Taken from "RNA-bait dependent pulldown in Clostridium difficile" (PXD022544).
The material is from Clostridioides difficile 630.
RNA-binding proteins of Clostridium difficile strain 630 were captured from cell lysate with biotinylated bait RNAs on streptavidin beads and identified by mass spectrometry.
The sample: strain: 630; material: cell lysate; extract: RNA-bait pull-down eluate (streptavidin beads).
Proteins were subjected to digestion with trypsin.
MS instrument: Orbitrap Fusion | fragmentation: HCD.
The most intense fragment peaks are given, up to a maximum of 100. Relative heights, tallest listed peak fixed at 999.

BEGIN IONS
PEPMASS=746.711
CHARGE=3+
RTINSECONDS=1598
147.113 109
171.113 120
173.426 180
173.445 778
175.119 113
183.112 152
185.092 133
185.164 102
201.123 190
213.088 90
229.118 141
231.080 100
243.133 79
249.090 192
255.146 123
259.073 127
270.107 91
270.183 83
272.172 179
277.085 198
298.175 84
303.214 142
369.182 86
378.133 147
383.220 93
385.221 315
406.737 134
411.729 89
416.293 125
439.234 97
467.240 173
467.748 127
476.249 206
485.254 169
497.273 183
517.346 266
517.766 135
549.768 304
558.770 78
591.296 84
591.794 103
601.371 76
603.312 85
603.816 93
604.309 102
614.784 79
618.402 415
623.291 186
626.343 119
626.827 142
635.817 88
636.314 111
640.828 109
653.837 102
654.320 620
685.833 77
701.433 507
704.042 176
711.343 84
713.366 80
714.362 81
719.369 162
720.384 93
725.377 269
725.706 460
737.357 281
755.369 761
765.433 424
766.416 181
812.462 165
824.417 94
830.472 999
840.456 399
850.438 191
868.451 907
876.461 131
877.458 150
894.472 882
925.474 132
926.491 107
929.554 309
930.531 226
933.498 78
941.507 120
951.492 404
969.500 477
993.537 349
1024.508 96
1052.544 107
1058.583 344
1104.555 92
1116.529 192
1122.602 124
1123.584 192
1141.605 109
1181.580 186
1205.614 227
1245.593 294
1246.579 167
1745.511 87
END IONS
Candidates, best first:
- EVRPGDTLTM(ox)EVEM(ox)TTLRK (99%)
Mods: oxidation on M10 and oxidation on M14; Molecular formula: C92H160N26O34S2; Theoretical neutral mass: 2237.1032 Da; Intensity explained: 69%; Protein match: 3-hydroxyacyl-[acyl-carrier-protein] dehydratase FabZ (fabZ, Q18CL9); Protein positions: 96-114; Organism: Clostridioides difficile
Peaks accounted for:
y1: 147.113
a2: 201.123
b2: 229.118
TM(ox)-H2O internal: 231.080
TM(ox) internal: 249.090
M(ox)E-H2O internal: 259.073
PGD internal: 270.107
M(ox)E internal: 277.085
y2: 303.214
b7-H2O(2+): 369.182
TM(ox)E internal: 378.133
y6(2+): 383.220
b3: 385.221
y3: 416.293
y7-NH3(2+): 439.234
b9-H2O(2+): 476.249
b9(2+): 485.254
y8(2+): 497.273
y4: 517.346
b10-H2O(2+): 549.768
b10(2+): 558.770
y5-NH3: 601.371
b11-NH3(2+): 614.784
y5: 618.402
b11(2+): 623.291
b6-H2O: 636.314
y11-CH4SO(2+): 653.837
b6: 654.320
y11(2+): 685.833
y6-CH4SO: 701.433
precursor-CH4SO(3+): 725.377
precursor-CH4SO(3+)+i: 725.706
b13(2+): 737.357
b7: 755.369
y6: 765.433
y7-CH4SO: 830.472
a8: 840.456
b8-H2O: 850.438
b8: 868.451
y7-H2O: 876.461
y7-NH3: 877.458
y7: 894.472
a9: 941.507
b9-H2O: 951.492
b9: 969.500
y8: 993.537
b10-CH4SO: 1052.544
y9-CH4SO: 1058.583
y9-H2O: 1104.555
b10: 1116.529
y9: 1122.602
b11-CH4SO: 1181.580
y10-CH4SO: 1205.614
b11: 1245.593